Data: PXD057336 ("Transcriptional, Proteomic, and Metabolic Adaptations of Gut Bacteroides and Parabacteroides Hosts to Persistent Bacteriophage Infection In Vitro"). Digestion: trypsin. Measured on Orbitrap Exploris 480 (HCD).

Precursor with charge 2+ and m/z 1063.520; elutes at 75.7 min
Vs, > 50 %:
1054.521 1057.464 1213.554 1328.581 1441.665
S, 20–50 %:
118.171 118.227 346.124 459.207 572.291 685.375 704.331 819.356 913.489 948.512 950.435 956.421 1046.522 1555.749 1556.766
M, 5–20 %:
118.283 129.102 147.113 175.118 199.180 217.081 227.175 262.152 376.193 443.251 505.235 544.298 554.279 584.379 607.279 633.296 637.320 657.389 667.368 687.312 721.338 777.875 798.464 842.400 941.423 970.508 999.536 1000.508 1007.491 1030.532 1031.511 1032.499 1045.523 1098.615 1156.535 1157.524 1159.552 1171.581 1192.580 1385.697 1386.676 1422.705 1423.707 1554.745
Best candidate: LISEELLDGVTHDAQENSR
Match confidence: 0.99
Modifications: none; Formula: C88H144N26O35; Bonds covered: 16 of 18; Observed mass: 2125.025 Da; Order not shown by the fragments: S3-E4
Assignments:
m/z 175.118: y1
m/z 199.180: a2
m/z 217.081: internal-SE
m/z 227.175: b2
m/z 262.152: y2
m/z 346.124: internal-SEE
m/z 376.193: y3
m/z 443.251: b4
m/z 459.207: internal-ISEE
m/z 505.235: y4
m/z 544.298: a5
m/z 554.279: b5-H2O
m/z 572.291: b5
m/z 607.279: y11^2
m/z 633.296: y5
m/z 667.368: b6-H2O
m/z 685.375: b6
m/z 687.312: y6-NH3
m/z 704.331: y6
m/z 721.338: y13^2
m/z 777.875: y14^2
m/z 798.464: b7
m/z 819.356: y7
m/z 842.400: y15^2
m/z 913.489: b8
m/z 941.423: y17-H2O^2
m/z 950.435: y17^2
m/z 956.421: y8
m/z 970.508: b9
m/z 1054.521: prec-H2O^2
m/z 1057.464: y9
m/z 1156.535: y10
m/z 1213.554: y11
m/z 1328.581: y12
m/z 1422.705: b13
m/z 1423.707: b13 M+1
m/z 1441.665: y13
m/z 1554.745: y14
m/z 1555.749: y14 M+1